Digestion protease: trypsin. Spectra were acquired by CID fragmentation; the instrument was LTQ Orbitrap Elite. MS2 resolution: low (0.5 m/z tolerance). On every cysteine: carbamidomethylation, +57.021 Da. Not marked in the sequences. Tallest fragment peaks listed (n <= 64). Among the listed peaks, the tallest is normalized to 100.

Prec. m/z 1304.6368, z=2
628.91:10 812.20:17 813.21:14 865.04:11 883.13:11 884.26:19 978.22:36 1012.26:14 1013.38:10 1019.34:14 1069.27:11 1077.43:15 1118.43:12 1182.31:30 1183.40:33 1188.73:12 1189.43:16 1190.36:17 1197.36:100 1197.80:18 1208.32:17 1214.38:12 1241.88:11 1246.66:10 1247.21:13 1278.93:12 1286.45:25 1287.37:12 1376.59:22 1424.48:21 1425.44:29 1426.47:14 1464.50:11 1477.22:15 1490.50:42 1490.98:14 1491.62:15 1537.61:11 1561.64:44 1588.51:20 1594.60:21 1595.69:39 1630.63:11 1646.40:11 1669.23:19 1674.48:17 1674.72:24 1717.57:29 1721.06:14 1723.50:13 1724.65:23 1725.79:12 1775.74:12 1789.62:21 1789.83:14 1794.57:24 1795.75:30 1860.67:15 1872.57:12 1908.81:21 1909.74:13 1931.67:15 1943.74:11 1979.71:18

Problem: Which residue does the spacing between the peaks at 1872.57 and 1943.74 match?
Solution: Difference 71.17, in line with alanine (A) (residue mass 71.04).

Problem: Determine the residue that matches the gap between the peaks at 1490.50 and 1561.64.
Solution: With a residue mass of 71.04, alanine (A) matches the gap of 71.14.

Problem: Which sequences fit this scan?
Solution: ITPSADYADLANADLVIEAVFEDR
ID confidence: high, 99%

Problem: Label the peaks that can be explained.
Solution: 865.04 = y7, 978.22 = y8 +I, 1077.43 = y9 +V, 1190.36 = y10 +L, 1376.59 = y12 +AD, 1490.50 = y13 +N, 1561.64 = y14 +A, 1674.72 = y15 +L, 1789.62 = y16 +D, 1860.67 = y17 +A, 1012.26 = y18++ +Y, 1197.36 = y22++, 1118.43 = b11, 1630.63 = b16, 1872.57 = b18 +IE, 1943.74 = b19 +A, 1214.38 = b12-H2O, 1286.45 = b13-NH3, 1019.34 = a10, 1287.37 = b13-NH3 isotope

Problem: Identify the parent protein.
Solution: 3-hydroxyacyl-CoA dehydrogenase (A4U53_18310, A0A179BVI2, Rhizobium leguminosarum), residues 394 to 417; number of other genes with the same peptide: 11.

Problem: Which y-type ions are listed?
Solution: y7, y8, y9, y10, y12, y13, y14, y15, y16, y17, y18 and y22.

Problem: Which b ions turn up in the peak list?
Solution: b11, b16, b18 and b19.